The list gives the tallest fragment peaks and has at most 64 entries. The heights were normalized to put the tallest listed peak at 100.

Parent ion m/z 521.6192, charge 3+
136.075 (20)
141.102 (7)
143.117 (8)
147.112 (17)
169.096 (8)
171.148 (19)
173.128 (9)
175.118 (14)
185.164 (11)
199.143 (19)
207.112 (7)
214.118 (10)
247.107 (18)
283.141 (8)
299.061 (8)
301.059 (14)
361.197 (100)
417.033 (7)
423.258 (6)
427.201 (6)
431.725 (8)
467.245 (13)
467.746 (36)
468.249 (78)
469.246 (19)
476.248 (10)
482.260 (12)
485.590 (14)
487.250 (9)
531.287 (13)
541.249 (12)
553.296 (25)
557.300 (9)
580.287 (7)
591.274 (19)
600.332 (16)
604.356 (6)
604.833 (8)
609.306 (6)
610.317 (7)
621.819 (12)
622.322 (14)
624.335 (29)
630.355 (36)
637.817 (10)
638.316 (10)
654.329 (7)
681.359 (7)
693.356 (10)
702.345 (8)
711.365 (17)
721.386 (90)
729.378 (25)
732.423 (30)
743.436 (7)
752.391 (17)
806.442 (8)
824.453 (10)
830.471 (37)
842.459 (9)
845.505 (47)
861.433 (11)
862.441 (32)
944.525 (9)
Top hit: ELKEATGLPAATSFK (very likely)
Modifications: none
Molecular formula: C70H115N17O23
Theoretical neutral mass: 1561.8352 Da
Error: +0.4 ppm
Backbone bonds with an ion: 6 of 14
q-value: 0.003
From protein: AICARFT/IMPCHase bienzyme (CLOSTASPAR_05889, C0D9D9)
Protein positions: 53-67
Stretches of unproven order: E1-G7, T12-F14
Fragment matches:
147.112 y(1)
482.260 y(4)
553.296 y(5)
624.335 y(6)
721.386 y(7)
361.197 y(7)^2
729.378 b(7)
842.459 b(8)
711.365 b(7)-H2O
824.453 b(8)-H2O

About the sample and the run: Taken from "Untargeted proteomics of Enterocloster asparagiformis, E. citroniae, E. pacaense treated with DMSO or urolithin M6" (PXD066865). Sample details: material: cell lysate; treatment: vehicle (DMSO); time: 4 h. Cleavage enzyme: trypsin. Analysis was carried out on Orbitrap Fusion.